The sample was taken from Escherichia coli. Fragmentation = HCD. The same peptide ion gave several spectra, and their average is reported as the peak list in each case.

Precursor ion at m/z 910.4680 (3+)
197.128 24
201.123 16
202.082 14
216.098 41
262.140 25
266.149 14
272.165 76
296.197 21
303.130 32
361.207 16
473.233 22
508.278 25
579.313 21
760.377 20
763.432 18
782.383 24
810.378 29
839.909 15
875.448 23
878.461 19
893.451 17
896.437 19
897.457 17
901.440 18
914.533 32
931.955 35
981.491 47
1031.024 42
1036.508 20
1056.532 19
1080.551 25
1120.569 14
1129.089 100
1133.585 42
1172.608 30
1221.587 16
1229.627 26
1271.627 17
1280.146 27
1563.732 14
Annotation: 262.140 is y2; 361.207 is y3; 508.278 is y4; 579.313 is y5; 763.432 is y7; 878.461 is y8; 1563.732 is y13; 782.383 is y13++; 839.909 is y14++; 896.437 is y15++; 931.955 is y16++; 981.491 is y17++; 1031.024 is y18++; 1080.551 is y19++; 1129.089 is y20++; 1172.608 is y21++; 1229.627 is y22++; 1280.146 is y23++; 272.165 is b3; 473.233 is b5; 1120.569 is y20-NH3++; 1271.627 is y23-NH3++; 197.128 is internal PV; 201.123 is internal VT; 202.082 is internal NS; 216.098 is internal TN; 296.197 is internal PVV; 303.130 is internal TNS
Putative peptide: AVTNSPVVVALDYHNRDDALAFVDK
Conf.: 0.99
Next best: none close
Molecular formula: C121H189N33O39; Matched intensity: 75%; Backbone bonds with an ion: 17 of 24; Organism: Escherichia coli